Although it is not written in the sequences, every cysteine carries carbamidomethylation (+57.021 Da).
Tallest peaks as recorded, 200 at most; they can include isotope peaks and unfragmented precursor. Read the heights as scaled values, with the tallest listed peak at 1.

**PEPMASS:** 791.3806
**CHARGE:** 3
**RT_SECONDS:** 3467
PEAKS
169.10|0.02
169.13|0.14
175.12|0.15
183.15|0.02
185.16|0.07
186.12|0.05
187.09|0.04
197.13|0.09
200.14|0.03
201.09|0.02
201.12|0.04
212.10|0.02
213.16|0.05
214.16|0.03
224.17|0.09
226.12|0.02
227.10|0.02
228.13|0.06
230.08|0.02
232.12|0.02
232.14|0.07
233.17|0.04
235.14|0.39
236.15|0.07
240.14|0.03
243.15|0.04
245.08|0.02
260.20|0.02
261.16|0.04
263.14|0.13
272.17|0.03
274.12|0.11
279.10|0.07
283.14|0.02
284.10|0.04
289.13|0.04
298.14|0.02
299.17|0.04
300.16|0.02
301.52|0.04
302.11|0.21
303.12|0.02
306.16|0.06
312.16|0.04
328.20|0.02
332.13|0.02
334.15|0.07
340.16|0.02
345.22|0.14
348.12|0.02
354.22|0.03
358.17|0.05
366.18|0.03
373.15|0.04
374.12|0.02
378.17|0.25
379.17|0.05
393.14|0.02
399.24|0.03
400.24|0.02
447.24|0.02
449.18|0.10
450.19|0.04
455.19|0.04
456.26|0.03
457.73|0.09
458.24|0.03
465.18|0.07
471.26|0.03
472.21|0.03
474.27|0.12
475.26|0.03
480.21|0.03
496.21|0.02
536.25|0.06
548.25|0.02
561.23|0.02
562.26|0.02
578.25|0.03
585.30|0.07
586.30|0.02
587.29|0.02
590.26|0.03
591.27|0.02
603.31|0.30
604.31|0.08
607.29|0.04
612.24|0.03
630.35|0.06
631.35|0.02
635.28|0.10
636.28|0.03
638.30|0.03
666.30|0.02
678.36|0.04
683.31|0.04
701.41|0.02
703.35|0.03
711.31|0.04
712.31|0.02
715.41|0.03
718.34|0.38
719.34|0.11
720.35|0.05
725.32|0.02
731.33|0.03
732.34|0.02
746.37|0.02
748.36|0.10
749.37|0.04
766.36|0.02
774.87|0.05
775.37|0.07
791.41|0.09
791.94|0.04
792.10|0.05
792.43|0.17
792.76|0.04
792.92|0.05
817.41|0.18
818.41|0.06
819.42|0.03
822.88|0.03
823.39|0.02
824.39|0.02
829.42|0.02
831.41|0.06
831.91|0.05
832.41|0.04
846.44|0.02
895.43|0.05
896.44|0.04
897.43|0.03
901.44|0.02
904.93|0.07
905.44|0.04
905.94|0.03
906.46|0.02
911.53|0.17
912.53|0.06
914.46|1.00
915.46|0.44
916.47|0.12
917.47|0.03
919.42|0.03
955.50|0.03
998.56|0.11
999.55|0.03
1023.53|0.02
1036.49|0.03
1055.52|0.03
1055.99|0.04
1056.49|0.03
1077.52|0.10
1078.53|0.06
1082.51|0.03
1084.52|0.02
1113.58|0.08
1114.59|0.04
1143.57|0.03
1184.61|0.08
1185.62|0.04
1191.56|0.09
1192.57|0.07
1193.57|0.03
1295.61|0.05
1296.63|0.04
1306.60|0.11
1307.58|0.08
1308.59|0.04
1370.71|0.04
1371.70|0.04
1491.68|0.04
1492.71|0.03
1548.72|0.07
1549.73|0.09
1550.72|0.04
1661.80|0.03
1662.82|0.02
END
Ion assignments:
y1+: 175.12
y2+: 232.14
y3+: 345.22
y4+: 474.27
y5+: 603.31
y6+: 718.34
y7+: 817.41
y8+: 914.46
y8++: 457.73
y9+: 1077.52
y10+: 1191.56
y11+: 1306.60
y13+: 1491.68
y14+: 1548.72
y14++: 774.87
y15+: 1661.80
y15++: 831.41
y16++: 904.93
y18++: 1055.52
b2+: 263.14
b3+: 378.17
b5+: 711.31
b11+: 1295.61
y3-NH3+: 328.20
y4-H2O+: 456.26
y5-H2O+: 585.30
y10-H2O++: 587.29
y14-NH3++: 766.36
y15-NH3++: 822.88
a2+: 235.14
internal PV-CO: 169.13
internal GK: 186.12
internal PV: 197.13
internal LGG: 228.13
internal DN: 230.08
internal FL-CO: 233.17
internal GGK: 243.15
internal DE: 245.08
internal FL: 261.16
internal DW-CO: 274.12
internal YD: 279.10
internal ELG: 300.16
internal DW: 302.11
internal WF-CO: 306.16
internal PVD: 312.16
internal WF: 334.15
internal KDN: 358.17
internal DNY: 393.14
internal WFL: 447.24
internal DWF: 449.18
internal YDW: 465.18
a2+ iso1: 236.15
internal DW iso1: 303.12
b3+ iso1: 379.17
internal DWF iso1: 450.19
y8++ iso1: 458.24
y5-H2O+ iso1: 586.30
y5+ iso1: 604.31
y6+ iso1: 719.34
y14++ iso1: 775.37
y7+ iso1: 818.41
y7+ iso2: 819.42
y15-NH3++ iso1: 823.39
y15++ iso1: 831.91
y15++ iso2: 832.41
y16++ iso1: 905.44
y16++ iso2: 905.94
y8+ iso1: 915.46
y8+ iso2: 916.47
y8+ iso3: 917.47
y9+ iso1: 1078.53
y10+ iso1: 1192.57
y10+ iso2: 1193.57
y14+ iso1: 1549.73
y14+ iso2: 1550.72
Possible peptides:
* VYDWFLGGKDNYPVDEELGR	0.99
Mods: none
Chemical formula: C109H154N26O34
Calculated mass: 2371.1121 Da
Mass error: +3.3 ppm
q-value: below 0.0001
Precursor neutral mass: 2371.120 Da
Residues the ladder does not order: V1-Y2, G8-K9

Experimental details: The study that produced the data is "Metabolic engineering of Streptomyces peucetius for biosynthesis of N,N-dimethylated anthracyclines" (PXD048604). The sample was taken from Streptomyces peucetius subsp. caesius. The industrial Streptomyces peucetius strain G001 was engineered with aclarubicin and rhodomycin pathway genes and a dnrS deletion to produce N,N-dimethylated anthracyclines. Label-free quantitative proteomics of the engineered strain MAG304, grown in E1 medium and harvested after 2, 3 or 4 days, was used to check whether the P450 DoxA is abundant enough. Digestion was done with trypsin. Note that the data were acquired on Q Exactive HF with HCD fragmentation.